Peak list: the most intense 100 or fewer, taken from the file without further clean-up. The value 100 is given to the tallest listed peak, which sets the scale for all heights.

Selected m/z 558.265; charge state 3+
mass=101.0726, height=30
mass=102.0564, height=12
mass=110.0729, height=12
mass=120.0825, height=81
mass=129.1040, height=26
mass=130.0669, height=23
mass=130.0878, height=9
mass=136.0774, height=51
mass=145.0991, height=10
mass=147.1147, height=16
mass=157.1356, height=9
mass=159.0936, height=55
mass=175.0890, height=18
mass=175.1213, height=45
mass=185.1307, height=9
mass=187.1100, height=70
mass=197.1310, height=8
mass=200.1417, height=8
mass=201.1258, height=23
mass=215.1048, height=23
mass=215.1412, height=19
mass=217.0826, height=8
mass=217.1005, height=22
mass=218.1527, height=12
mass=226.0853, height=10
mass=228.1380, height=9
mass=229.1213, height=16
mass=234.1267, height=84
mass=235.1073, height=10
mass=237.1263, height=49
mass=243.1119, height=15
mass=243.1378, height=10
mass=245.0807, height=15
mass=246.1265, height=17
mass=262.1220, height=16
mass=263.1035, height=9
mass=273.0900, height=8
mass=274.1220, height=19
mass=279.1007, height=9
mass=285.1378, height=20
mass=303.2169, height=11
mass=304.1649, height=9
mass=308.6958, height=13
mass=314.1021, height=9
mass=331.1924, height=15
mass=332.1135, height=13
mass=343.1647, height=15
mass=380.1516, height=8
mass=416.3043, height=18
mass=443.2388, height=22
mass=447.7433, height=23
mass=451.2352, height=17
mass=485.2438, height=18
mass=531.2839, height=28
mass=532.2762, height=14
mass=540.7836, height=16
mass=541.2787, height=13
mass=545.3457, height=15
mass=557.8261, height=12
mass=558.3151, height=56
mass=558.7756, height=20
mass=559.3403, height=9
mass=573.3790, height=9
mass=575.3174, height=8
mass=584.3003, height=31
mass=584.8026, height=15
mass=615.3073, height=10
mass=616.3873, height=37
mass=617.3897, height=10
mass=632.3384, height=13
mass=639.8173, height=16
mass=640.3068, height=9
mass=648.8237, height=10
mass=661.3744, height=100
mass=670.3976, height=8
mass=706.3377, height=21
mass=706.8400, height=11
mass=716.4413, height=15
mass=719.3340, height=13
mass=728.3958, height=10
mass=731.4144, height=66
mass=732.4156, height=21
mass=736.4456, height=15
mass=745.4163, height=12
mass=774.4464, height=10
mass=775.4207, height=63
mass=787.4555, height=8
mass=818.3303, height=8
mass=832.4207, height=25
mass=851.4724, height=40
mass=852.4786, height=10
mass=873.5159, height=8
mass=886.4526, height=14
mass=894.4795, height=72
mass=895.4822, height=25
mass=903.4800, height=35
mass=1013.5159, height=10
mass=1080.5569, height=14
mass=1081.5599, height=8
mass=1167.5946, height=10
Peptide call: NFDESWYDAEIKR
Posterior probability: 99%
PTMs: none
Molecular formula: C75H105N19O25
Monoisotopic mass: 1671.7529 Da
Matched intensity: 41%
Backbone bonds with an ion: 11 of 12
Observed mass: 1671.773 Da
What each peak is:
| m/z | ion |
|---|---|
| 175.1213 | y(1) |
| 303.2169 | y(2) |
| 416.3043 | y(3) |
| 545.3457 | y(4) |
| 616.3873 | y(5) |
| 308.6958 | y(5)²⁺ |
| 731.4144 | y(6) |
| 894.4795 | y(7) |
| 447.7433 | y(7)²⁺ |
| 1080.5569 | y(8) |
| 540.7836 | y(8)²⁺ |
| 1167.5946 | y(9) |
| 584.3003 | y(9)²⁺ |
| 648.8237 | y(10)²⁺ |
| 706.3377 | y(11)²⁺ |
| 262.1220 | b(2) |
| 200.1417 | y(3)-NH3²⁺ |
| 532.2762 | y(8)-NH3²⁺ |
| 639.8173 | y(10)-H2O²⁺ |
| 640.3068 | y(10)-NH3²⁺ |
| 234.1267 | a(2) |
| 314.1021 | int(DES-H2O) |
| 332.1135 | int(DES) |
| 102.0564 | imm E |
| 120.0825 | imm F |
| 136.0774 | imm Y |
| 159.0936 | imm W |
| 584.8026 | y(9)²⁺ isotope |
| 617.3897 | y(5) isotope |
| 706.8400 | y(11)²⁺ isotope |
| 732.4156 | y(6) isotope |
| 895.4822 | y(7) isotope |
| 1081.5599 | y(8) isotope |
Likely co-fragmented peptide: DKLEEIAQLTPTDAK (3+, m/z 557.97): y(1) 147.1147, y(2) 218.1527, y(5) 531.2839, b(5) 615.3073, b(6) 728.3958, y(7) 745.4163

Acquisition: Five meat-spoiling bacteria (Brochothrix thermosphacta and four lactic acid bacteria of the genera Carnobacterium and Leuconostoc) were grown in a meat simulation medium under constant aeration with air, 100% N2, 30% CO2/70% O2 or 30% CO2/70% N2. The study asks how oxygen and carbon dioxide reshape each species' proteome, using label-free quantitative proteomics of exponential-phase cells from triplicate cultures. Recorded for this sample: material: bacterial cells; medium: meat simulation medium; time: exponential growth phase. For digestion, trypsin was used. The spectra come from Q Exactive HF-X, and fragmentation was by HCD.